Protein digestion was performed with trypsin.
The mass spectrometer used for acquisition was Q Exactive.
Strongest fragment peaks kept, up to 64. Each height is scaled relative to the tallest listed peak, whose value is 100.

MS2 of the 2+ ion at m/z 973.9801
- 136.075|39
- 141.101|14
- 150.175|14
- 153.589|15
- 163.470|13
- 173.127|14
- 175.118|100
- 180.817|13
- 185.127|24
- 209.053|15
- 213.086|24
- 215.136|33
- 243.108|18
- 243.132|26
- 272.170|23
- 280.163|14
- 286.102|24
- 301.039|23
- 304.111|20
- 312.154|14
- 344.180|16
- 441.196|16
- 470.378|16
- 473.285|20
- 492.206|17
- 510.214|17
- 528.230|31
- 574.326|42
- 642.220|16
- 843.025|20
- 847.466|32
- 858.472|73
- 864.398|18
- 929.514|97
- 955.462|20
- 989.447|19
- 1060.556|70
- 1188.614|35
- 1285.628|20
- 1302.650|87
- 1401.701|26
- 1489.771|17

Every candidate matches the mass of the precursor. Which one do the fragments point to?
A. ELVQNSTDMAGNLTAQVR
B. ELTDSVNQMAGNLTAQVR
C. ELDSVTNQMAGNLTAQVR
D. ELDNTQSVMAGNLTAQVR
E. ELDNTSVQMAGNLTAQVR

B = ELTDSVNQMAGNLTAQVR. Matched b and y fragment ions: 7 for A, 11 for B, 9 for C, 7 for D and 8 for E.

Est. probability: 0.99
Peak labels: y1 at 175.12 | y4 at 473.29 | y5 at 574.33 | y8 at 858.47 | y9 at 929.51 | y10 at 1060.56 | y11 at 1188.61 | y12 at 1302.65 | y13 at 1401.70 | b2 at 243.13 | b3 at 344.18 | y12-NH3 at 1285.63 | b4-H2O at 441.20 | b5-H2O at 528.23 | a2 at 215.14 | internal-NQ at 243.11 | internal-TDS-H2O at 286.10 | internal-TDS at 304.11